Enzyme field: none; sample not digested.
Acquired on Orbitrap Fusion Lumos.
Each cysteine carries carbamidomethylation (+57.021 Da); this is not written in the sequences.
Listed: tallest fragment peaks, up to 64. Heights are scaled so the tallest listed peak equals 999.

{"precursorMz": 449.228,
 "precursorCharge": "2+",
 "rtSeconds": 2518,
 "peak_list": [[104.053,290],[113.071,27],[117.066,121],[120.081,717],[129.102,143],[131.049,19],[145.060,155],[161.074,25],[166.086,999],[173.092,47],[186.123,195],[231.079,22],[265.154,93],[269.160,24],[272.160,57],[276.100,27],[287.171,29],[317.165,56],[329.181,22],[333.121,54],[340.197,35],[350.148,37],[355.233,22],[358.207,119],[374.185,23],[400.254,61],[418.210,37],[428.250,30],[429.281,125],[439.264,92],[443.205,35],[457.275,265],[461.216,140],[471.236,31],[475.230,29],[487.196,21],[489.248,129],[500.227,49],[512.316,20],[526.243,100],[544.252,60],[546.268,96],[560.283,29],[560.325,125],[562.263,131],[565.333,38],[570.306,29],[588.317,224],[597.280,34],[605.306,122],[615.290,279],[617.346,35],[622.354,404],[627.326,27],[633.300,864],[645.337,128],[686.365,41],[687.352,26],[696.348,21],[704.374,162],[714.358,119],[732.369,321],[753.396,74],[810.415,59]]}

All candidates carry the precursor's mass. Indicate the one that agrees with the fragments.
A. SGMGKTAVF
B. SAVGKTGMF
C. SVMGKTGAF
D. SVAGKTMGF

A. Matched b and y ions by option: 13 for A, 3 for B, 3 for C and 3 for D.

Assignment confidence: near certain
Peak annotations: y1 +F at 166.086 | y2 +V at 265.154 | y5 +KTA at 565.333 | y6 +G at 622.354 | y7 +M at 753.396 | y8 +G at 810.415 | b2 +SG at 145.060 | b3 +M at 276.100 | b4 +G at 333.121 | b5 +K at 461.216 | b6 +T at 562.263 | b7 +A at 633.300 | b8 +V at 732.369 | b5-H2O at 443.205 | b6-H2O at 544.252 | b7-H2O at 615.290 | b8-H2O at 714.358 | a2 at 117.066 | a7 at 605.306 | a8 at 704.374 | int. TA at 173.092 | int. GK at 186.123 | int. GKT-H2O at 269.160 | int. TAV at 272.160 | int. GKT at 287.171 | int. MGK at 317.165 | int. GKTA at 358.207 | int. GMGK at 374.185 | int. KTAV at 400.254 | int. MGKT at 418.210 | imm M at 104.053 | imm F at 120.081